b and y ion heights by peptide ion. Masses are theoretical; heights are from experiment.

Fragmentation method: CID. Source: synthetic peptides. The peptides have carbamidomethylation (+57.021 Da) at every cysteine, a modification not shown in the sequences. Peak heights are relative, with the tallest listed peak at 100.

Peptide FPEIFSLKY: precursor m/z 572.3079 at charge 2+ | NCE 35
'182.081','38' y1 | '245.128','24' b2 | '310.176','16' y2 | '329.184','10' y5^2+ | '374.171','22' b3 | '385.726','14' y6^2+ | '423.260','14' y3 | '450.247','12' y7^2+ | '481.771','100' b8^2+ | '487.255','28' b4
'498.774','34' y8^2+ | '510.292','34' y4 | '634.324','10' b5 | '657.361','32' y5 | '721.356','12' b6 | '770.445','20' y6 | '834.440','34' b7 | '899.487','42' y7 | '962.535','50' b8 | '996.540','4' y8

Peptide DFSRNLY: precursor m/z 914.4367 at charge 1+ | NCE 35
'506.236','6' b4 | '565.309','1' y4 | '620.279','6' b5 | '652.341','3' y5 | '733.363','7' b6 | '799.410','100' y6

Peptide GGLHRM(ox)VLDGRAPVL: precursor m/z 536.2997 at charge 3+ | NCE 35
'261.151','3' b5^2+ | '334.668','8' b6^2+ | '365.193','5' b4 | '384.203','55' b7^2+ | '420.751','3' y8^2+ | '440.745','45' b8^2+ | '470.285','3' y9^2+ | '498.258','65' b9^2+ | '521.294','6' b5 | '526.769','40' b10^2+
'604.819','6' b11^2+ | '612.383','37' y6 | '621.853','15' y11^2+ | '640.338','14' b12^2+ | '688.864','3' b13^2+ | '690.382','20' y12^2+ | '727.410','72' y7 | '738.399','100' b14^2+ | '746.924','3' y13^2+ | '767.398','5' b7
'840.494','23' y8 | '939.562','3' y9 | '995.509','3' b9

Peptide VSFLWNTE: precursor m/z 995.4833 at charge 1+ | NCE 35
'334.176','2' b3 | '363.151','4' y3 | '447.260','21' b4 | '549.230','53' y4 | '633.340','100' b5 | '662.314','35' y5 | '747.382','91' b6 | '809.383','36' y6 | '848.430','93' b7 | '896.415','6' y7

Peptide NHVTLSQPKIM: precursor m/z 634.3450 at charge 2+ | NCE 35
'252.109','14' b2 | '263.142','7' y2 | '308.678','1' y5^2+ | '351.178','15' b3 | '352.194','3' y6^2+ | '391.237','3' y3 | '408.736','7' y7^2+ | '439.230','2' b8^2+ | '452.225','10' b4 | '488.290','27' y4
'503.277','14' b9^2+ | '559.819','65' b10^2+ | '565.309','12' b5 | '577.324','32' y10^2+ | '616.349','100' y5 | '652.341','5' b6 | '703.381','9' y6 | '780.400','20' b7 | '816.465','6' y7 | '877.453','3' b8
'917.512','27' y8 | '1005.548','7' b9 | '1016.581','17' y9

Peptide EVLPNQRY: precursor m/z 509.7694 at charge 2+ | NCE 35
'182.081','4' y1 | '229.118','14' b2 | '338.182','4' y2 | '339.172','100' y5^2+ | '342.202','11' b3 | '395.714','38' y6^2+ | '419.233','4' b7^2+ | '466.241','3' y3 | '580.284','3' y4 | '677.337','70' y5
'790.421','15' y6 | '837.458','2' b7